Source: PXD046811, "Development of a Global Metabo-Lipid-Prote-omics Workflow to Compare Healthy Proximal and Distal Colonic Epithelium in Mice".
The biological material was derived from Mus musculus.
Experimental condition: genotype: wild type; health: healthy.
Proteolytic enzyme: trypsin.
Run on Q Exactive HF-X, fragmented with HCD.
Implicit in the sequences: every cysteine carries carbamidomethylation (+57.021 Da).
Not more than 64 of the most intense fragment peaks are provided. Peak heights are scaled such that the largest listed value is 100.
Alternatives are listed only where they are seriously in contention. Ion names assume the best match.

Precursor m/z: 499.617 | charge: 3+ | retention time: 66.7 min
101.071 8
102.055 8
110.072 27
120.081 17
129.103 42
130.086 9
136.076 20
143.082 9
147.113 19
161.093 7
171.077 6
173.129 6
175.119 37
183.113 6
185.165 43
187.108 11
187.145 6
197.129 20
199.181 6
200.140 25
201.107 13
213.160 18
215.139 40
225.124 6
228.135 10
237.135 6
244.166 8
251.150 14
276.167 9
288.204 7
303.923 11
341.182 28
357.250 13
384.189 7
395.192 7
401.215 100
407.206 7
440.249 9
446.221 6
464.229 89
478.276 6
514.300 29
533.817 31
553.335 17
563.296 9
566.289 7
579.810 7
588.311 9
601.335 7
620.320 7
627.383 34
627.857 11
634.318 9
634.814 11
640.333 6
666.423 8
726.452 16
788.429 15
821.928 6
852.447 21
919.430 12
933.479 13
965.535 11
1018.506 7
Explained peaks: {"y1+ +R": 175.119, "y3+ +PE": 401.215, "y4+ +I": 514.300, "y5+ +L": 627.383, "y6+ +V": 726.452, "y9++ +PDK": 533.817, "y11++ +ST": 627.857, "y3-NH3+": 384.189, "b2-H2O+": 225.124, "b8-H2O+": 852.447, "b9-H2O+": 965.535, "a1+": 102.055, "a2+": 215.139, "internal PDK": 341.182, "internal PDKV": 440.249, "internal PDKVL": 553.335, "internal PDKVLI": 666.423}
Match: ELSTPDKVLIPER
ID confidence: confident
Modifications: none
Elemental formula: C66H113N17O22
Calculated monoisotopic mass: 1495.8246 Da
Matched intensity: 39%
Bond coverage: 7 of 12
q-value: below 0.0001
Protein's organism: Mus musculus
Observed mass: 1495.829 Da